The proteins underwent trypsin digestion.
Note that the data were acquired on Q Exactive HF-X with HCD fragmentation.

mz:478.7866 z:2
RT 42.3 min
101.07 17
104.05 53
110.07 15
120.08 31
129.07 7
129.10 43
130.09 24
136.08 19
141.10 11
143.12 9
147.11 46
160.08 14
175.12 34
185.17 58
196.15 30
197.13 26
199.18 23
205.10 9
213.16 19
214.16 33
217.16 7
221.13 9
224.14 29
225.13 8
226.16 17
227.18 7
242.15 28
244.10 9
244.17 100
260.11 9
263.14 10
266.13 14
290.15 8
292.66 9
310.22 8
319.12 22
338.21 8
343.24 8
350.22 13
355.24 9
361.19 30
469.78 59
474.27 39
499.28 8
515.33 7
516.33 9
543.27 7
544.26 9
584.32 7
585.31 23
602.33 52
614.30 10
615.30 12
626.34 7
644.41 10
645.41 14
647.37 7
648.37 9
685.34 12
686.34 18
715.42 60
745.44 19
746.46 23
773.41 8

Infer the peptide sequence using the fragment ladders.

The 2+ precursor ion, m/z 478.7866, has neutral mass 955.559 Da.

Series: y; read from: C-terminus; start: water plus a proton (19.018):
y1 175.12: +156.10 = R
y2 290.15: +115.03 = D
y3 361.19: +71.04 = A
y4 474.27: +113.08 = L/I
y5 602.33: +128.06 = Q
y6 715.42: +113.09 = L/I
Remaining mass between the last y ion and MH+: 241.15 = possibly L/I + Q (order not shown)

b ladder, read from the N-terminal end, beginning with a proton (1.007):
b2 242.15: +241.14 = possibly L/I + Q (order not shown)
b3 355.24: +113.09 = L/I

Reading, N- to C-terminus: [241.14]LQLADR (unresolved stretches are given as masses). Leu and Ile weigh the same, so both are written L.

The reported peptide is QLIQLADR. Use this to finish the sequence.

241.14 = QL (calculated 241.143)
Peptide mass: 955.545 Da (calculated).

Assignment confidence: 0.99
Ion assignments:
101.07	a1
175.12	y1
214.16	a2
224.14	b2-H2O
225.13	b2-NH3
242.15	b2
290.15	y2
292.66	y5-H2O++
338.21	b3-NH3
355.24	b3
361.19	y3
469.78	prec-H2O++
474.27	y4
584.32	y5-H2O
585.31	y5-NH3
602.33	y5
715.42	y6
Likely also present: RADEAAAVMGLTPK, 3+, precursor 477.26. Ions: y1 147.11, y2 244.17, y5 515.33, b6 614.30, b7 685.34, y7 745.44